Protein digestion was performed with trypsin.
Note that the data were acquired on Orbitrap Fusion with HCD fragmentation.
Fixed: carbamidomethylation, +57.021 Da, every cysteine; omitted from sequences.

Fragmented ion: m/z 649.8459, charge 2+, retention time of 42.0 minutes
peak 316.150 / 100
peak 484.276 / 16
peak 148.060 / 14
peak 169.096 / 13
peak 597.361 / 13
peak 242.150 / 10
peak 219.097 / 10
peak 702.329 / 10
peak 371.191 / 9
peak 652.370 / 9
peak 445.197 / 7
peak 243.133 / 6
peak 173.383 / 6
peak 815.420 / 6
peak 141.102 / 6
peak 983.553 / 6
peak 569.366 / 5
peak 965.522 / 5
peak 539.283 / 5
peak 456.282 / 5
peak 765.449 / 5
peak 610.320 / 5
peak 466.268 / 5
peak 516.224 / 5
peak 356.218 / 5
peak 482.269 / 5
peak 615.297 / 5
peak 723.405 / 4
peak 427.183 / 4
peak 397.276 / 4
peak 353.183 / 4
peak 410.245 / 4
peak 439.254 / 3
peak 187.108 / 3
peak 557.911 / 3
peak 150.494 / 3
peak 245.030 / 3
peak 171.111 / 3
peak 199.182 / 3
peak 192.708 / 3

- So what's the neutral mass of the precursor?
  1297.677 Da, i.e. (m/z − 1.00728) × 2.

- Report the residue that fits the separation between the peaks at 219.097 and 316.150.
  The interval measures 97.053 and matches proline (P), residue mass 97.053.

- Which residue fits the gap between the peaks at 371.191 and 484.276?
  Measured gap 113.085 versus residue mass 113.084: a match to leucine or isoleucine (L/I).

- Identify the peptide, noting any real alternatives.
  * GALELLSVAEPAE: very strong

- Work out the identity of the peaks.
  y3 at 316.150, b5 at 484.276, y1 at 148.060, int(PA) at 169.096, b6 at 597.361, b3 at 242.150, y2 at 219.097, y7 at 702.329, b4 at 371.191, y4 at 445.197, int(LE) at 243.133, y8 at 815.420, int(PA-CO) at 141.102, a6 at 569.366, b10-H2O at 965.522, a5 at 456.282, b8-H2O at 765.449, b5-H2O at 466.268, y5 at 516.224, int(LEL) at 356.218, y6 at 615.297, y4-H2O at 427.183, b4-H2O at 353.183, int(SV) at 187.108, int(VA) at 171.111

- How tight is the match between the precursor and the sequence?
  Using the theoretical m/z of 649.8456, one obtains an error of +0.5 ppm.